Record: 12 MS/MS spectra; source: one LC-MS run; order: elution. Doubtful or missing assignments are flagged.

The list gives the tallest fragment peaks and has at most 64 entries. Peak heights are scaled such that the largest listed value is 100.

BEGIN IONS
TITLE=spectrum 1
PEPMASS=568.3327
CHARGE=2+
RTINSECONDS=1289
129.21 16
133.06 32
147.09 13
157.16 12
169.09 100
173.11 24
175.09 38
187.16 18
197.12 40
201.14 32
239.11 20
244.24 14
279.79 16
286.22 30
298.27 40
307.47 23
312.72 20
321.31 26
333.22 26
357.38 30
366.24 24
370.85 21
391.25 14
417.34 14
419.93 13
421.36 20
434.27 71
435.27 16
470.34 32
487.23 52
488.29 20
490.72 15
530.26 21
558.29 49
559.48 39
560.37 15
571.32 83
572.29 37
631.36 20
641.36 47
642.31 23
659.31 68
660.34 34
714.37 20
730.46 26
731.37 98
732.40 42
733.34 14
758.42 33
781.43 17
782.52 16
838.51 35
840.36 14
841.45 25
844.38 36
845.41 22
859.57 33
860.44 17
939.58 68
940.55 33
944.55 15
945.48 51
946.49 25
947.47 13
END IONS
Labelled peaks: 147.09 (y1 +K), 201.14 (b2 +IS), 357.38 (b3 +R), 129.21 (y1-H2O), 631.36 (b6-NH3), 730.46 (b7-NH3), 173.11 (a2)
Rank 1: ISRHPGVLEK
Confidence in the match: low
Could also be: PVTGPGNRPLK [very low]

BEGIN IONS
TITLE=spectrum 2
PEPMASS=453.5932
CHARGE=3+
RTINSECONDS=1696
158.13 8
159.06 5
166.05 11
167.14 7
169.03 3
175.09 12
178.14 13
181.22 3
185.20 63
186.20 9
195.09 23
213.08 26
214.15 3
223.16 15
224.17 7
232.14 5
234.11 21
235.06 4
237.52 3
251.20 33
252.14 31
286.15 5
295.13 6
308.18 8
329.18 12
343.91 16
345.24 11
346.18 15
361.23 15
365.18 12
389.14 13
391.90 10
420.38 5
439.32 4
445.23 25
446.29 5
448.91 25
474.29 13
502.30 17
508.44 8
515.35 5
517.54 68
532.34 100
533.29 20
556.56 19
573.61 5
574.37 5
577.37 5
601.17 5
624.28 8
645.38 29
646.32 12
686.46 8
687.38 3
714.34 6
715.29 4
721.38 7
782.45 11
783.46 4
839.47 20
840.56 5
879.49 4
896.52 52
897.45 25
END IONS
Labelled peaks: 175.09 (y1 +R), 232.14 (y2 +G), 346.18 (y3 +N), 445.23 (y4 +V), 532.34 (y5 +S), 645.38 (y6 +I), 782.45 (y7 +H), 391.90 (y7++), 839.47 (y8 +G), 420.38 (y8++), 896.52 (y9 +G), 517.54 (y10++ +H), 345.24 (y10+++), 213.08 (b2 +LV), 577.37 (b6), 714.34 (b7 +H), 158.13 (y1-NH3), 329.18 (y3-NH3), 515.35 (y5-NH3), 879.49 (y9-NH3), 508.44 (y10-H2O++), 195.09 (b2-H2O), 308.18 (b3-H2O), 502.30 (b5-H2O), 185.20 (a2), 223.16 (y4++ or b4-H2O++), 448.91 (y9++ or b9-H2O++), 446.29 (y4 iso1), 533.29 (y5 iso1), 646.32 (y6 iso1), 783.46 (y7 iso1), 840.56 (y8 iso1), 897.45 (y9 iso1)
Rank 1: LVLHGGHISVNGR
Confidence in the match: very high
Could also be: -

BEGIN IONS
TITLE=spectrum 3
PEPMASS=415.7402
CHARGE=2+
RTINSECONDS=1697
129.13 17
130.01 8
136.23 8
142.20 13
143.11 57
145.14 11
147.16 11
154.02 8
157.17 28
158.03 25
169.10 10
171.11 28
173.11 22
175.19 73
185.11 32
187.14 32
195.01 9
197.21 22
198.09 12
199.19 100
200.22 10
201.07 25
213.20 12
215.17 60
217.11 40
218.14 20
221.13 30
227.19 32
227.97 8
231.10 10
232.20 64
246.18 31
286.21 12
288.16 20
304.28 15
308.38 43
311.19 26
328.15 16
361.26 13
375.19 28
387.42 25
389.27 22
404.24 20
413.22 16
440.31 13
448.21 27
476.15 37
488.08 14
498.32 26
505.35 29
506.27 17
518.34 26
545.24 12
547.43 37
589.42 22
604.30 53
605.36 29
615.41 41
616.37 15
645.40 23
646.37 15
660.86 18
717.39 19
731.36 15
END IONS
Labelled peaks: 175.19 (y1 +R), 288.16 (y2 +L), 389.27 (y3 +T), 545.24 (y5 +GV), 731.36 (y7 +DA), 215.17 (b2 +VD), 286.21 (b3 +A), 157.17 (y1-H2O), 197.21 (b2-H2O), 187.14 (a2)
Rank 1: VDAGVTLR
Confidence in the match: high
Could also be: -

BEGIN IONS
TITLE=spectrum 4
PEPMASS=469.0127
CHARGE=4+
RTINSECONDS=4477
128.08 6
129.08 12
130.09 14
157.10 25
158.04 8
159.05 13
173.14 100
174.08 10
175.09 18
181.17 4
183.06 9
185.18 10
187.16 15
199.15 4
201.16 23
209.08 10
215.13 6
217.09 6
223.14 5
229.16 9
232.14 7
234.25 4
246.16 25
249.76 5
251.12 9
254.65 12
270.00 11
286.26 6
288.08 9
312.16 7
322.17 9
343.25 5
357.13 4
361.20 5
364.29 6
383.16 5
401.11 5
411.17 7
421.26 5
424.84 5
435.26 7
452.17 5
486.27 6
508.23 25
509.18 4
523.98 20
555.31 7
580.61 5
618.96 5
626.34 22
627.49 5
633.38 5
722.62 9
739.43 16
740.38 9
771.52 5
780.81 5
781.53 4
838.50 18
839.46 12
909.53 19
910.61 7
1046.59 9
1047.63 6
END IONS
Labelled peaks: 175.09 (y1 +R), 246.16 (y2 +A), 361.20 (y3 +D), 181.17 (y3++), 249.76 (y4++ +H), 555.31 (y5 +G), 626.34 (y6 +A), 739.43 (y7 +I), 838.50 (y8 +V), 909.53 (y9 +A), 1046.59 (y10 +H), 523.98 (y10++), 580.61 (y11++ +L), 201.16 (b2 +TV), 157.10 (y1-H2O), 229.16 (y2-NH3), 343.25 (y3-H2O), 183.06 (b2-H2O), 173.14 (a2), 286.26 (a3), 627.49 (y6 iso1), 740.38 (y7 iso1), 839.46 (y8 iso1), 910.61 (y9 iso1), 1047.63 (y10 iso1)
Rank 1: TVLDTALLHAVIAGHDAR
Confidence in the match: very high
Could also be: -

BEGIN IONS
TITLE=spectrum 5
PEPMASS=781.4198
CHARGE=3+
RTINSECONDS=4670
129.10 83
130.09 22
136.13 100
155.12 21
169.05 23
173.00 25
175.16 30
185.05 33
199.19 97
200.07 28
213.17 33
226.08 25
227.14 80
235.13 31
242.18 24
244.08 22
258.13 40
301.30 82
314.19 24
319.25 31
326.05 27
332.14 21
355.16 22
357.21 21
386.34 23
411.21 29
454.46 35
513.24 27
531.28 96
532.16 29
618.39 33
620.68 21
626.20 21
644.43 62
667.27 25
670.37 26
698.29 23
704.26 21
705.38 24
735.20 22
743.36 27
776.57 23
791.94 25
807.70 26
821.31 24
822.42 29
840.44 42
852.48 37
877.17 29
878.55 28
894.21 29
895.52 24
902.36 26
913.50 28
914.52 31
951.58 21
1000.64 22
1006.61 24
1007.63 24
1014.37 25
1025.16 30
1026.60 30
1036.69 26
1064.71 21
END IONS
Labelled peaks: 319.25 (y3 +TAK), 531.28 (y5 +PD), 644.43 (y6 +I), 913.50 (y9 +GLV), 1000.64 (y10 +S), 852.48 (y17++), 227.14 (b2 +IL), 454.46 (b4 +VQ), 129.10 (y1-H2O), 199.19 (a2), 743.36 (y7 or y15-H2O++), 532.16 (y5 iso1)
Rank 1: ILVQANEAETTTASGLVIPDTAK
Confidence in the match: high
Could also be: -

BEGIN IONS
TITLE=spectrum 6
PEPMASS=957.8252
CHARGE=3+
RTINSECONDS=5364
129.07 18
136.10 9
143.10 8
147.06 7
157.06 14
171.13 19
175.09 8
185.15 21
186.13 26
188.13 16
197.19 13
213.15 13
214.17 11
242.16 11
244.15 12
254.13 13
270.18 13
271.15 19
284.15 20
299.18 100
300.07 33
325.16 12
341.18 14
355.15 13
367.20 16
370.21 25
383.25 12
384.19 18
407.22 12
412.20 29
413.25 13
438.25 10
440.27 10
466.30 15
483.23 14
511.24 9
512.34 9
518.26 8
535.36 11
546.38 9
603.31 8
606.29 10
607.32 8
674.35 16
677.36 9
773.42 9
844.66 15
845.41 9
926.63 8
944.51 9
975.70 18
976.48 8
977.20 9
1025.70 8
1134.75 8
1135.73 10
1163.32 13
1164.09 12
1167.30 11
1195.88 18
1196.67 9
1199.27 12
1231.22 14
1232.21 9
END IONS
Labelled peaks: 147.06 (y1 +K), 407.22 (y3 +FI), 535.36 (y4 +Q), 606.29 (y5 +A), 677.36 (y6 +A), 844.66 (y15++), 975.70 (y17++ +YV), 171.13 (b2 +LG), 299.18 (b3 +Q), 412.20 (b4 +I), 483.23 (b5 +A), 129.07 (y1-H2O), 518.26 (y4-NH3), 466.30 (b5-NH3), 143.10 (a2), 271.15 (a3), 512.34 (a6), 242.16 (y2-H2O or b5++), 136.10 (Imm-Y)
Rank 1: LGQIAGPDAVYVAGVGQHQM[+15.9949]WAAQFIK
Confidence in the match: high
Could also be: -

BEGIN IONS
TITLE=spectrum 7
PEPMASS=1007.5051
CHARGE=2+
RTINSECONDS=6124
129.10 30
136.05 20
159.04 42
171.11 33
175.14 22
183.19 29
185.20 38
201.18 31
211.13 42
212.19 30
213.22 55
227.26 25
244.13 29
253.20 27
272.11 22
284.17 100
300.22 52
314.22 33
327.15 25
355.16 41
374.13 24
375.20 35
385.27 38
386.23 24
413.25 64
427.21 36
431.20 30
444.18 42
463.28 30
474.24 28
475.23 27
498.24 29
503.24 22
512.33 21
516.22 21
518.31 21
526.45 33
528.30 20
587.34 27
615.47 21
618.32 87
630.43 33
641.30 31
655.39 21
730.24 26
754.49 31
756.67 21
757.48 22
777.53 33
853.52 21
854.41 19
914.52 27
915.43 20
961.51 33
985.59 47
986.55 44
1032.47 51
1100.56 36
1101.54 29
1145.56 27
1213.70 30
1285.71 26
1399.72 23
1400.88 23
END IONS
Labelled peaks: 175.14 (y1 +R), 272.11 (y2 +P), 630.43 (y6), 777.53 (y7 +F), 985.59 (y9 +AH), 1100.56 (y10 +D), 1213.70 (y11 +L), 1399.72 (y13 +DA), 284.17 (b3 +APD), 355.16 (b4 +A), 615.47 (b6 +FL), 730.24 (b7 +D), 327.15 (a4), 474.24 (a5), 587.34 (a6), 914.52 (y8 or b9), 1101.54 (y10 iso1), 1400.88 (y13 iso1)
Rank 1: APDAFLDALDAHFGITSPR
Confidence in the match: very high
Could also be: -

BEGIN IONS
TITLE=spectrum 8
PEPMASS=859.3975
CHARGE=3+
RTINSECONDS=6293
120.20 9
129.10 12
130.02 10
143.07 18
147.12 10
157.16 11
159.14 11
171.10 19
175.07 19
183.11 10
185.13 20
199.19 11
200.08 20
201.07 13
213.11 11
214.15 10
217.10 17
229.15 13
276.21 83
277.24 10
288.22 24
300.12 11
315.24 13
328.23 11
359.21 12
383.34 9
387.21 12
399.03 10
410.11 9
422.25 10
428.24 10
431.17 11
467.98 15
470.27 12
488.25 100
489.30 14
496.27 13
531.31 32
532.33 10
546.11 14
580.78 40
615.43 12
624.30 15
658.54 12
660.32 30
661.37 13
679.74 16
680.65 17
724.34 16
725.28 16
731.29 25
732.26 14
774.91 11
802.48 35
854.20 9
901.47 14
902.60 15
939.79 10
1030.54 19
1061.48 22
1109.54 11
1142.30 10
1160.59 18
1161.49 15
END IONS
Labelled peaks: 175.07 (y1 +R), 276.21 (y2 +T), 488.25 (y4 +PD), 660.32 (y6 +GD), 731.29 (y7 +A), 802.48 (y8 +A), 901.47 (y9 +V), 1030.54 (y10 +E), 213.11 (b2 +DP), 428.24 (b4 +NT), 1061.48 (b11), 531.31 (b11++), 1160.59 (b12 +V), 580.78 (b12++), 624.30 (b13++ +S), 724.34 (b15++ +EA), 157.16 (y1-H2O), 470.27 (y4-H2O), 615.43 (b13-H2O++), 185.13 (a2), 489.30 (y4 iso1), 661.37 (y6 iso1), 732.26 (y7 iso1), 1161.49 (b12 iso1)
Rank 1: DPNTTGSLGM[+15.9949]AVSEAVEVAAGDPDTR
Confidence in the match: high
Could also be: -

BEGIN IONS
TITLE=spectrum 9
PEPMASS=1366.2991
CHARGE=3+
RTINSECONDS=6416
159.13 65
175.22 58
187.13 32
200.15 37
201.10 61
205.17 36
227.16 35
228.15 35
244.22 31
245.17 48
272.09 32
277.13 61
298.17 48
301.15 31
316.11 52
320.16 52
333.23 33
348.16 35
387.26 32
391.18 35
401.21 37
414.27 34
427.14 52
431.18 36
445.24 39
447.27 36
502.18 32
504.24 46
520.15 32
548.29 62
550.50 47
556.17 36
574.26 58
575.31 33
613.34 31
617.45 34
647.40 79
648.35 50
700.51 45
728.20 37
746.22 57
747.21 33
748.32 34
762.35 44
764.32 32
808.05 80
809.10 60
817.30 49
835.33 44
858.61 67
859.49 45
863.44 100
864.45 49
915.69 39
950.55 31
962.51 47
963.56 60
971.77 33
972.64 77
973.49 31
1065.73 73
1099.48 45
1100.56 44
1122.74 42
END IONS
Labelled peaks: 175.22 (y1 +R), 333.23 (y3 +AS), 447.27 (y4 +N), 548.29 (y5 +T), 647.40 (y6 +V), 762.35 (y7 +D), 863.44 (y8 +T), 962.51 (y9 +V), 1099.48 (y10 +H), 316.11 (b3 +EDA), 445.24 (b4 +E), 764.32 (b7 +M[+15.9949]GD), 835.33 (b8 +A), 159.13 (Imm-W), 864.45 (y8 iso1)
Rank 1: EDAEM[+15.9949]GDALFGTTDSWLLWNLTGGTSGGVHVTDVTNASR
Confidence in the match: high
Could also be: -

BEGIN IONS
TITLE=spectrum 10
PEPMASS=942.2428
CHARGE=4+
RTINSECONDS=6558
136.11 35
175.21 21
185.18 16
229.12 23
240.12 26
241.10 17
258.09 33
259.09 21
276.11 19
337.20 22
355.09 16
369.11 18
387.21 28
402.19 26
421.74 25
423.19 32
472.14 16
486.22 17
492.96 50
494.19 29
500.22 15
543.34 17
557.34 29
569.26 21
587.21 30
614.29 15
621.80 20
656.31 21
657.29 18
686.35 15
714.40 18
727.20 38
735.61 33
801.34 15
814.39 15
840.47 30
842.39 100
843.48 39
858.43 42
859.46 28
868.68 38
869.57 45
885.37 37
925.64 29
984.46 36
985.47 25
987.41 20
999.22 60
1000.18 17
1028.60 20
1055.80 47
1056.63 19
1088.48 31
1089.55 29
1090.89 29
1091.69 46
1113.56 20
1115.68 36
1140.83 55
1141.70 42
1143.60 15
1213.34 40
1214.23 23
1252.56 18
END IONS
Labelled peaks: -
Rank 1: no confident match

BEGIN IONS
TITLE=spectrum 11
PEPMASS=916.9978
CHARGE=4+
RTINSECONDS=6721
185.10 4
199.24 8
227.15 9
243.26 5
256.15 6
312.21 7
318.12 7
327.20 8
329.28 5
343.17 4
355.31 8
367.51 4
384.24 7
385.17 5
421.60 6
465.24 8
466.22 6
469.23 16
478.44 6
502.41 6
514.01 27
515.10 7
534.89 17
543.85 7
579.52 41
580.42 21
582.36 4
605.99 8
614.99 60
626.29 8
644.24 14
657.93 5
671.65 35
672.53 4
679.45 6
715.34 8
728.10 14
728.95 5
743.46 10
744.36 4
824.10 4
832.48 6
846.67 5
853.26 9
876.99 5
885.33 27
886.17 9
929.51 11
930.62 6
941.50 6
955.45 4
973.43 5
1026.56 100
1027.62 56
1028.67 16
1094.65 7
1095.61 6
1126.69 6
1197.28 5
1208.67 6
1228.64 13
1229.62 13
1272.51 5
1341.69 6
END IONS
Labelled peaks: 832.48 (y8), 929.51 (y9 +P), 465.24 (y9++), 1026.56 (y10 +P), 514.01 (y10++), 885.33 (y18++), 941.50 (y19++ +I), 227.15 (b2 +LI), 355.31 (b3 +Q), 502.41 (b4 +M[+15.9949]), 973.43 (b9), 579.52 (b11++ +IA), 1228.64 (b12 +A), 614.99 (b12++), 1341.69 (b13 +I), 671.65 (b13++), 728.10 (b14++ +I), 1197.28 (b24++), 256.15 (y2-H2O), 384.24 (y4-H2O), 955.45 (b9-H2O), 199.24 (a2), 327.20 (a3), 930.62 (y9 iso1), 1027.62 (y10 iso1), 1229.62 (b12 iso1)
Rank 1: LIQM[+15.9949]EGPSTIAAIILESIPGTAGIM[+15.9949]VPPPGYLAGVR
Confidence in the match: high
Could also be: -

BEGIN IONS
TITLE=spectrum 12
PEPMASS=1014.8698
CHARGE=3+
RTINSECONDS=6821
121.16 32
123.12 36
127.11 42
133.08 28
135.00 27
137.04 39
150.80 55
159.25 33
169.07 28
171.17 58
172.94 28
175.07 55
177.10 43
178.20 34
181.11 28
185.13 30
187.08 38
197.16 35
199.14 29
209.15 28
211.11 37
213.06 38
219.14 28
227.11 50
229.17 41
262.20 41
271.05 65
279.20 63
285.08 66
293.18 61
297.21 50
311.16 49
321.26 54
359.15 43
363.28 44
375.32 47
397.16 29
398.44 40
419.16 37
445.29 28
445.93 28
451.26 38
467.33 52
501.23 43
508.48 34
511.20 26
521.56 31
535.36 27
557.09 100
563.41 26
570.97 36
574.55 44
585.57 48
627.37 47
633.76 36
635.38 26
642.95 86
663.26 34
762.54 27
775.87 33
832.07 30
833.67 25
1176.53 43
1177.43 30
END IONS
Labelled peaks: -
Rank 1: unassigned

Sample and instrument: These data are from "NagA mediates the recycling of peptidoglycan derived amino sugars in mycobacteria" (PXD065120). The origin of the sample is Mycolicibacterium smegmatis. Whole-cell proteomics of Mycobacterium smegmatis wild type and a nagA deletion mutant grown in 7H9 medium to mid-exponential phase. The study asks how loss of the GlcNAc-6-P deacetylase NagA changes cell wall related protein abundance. Sample details: material: whole cells; medium: Middlebrook 7H9; time: mid-exponential phase (OD600 0.8); genotype: nagA deletion mutant. The digestion used trypsin. Which instrument? Orbitrap Fusion. Fragment masses are of low resolution, good to about 0.5 m/z.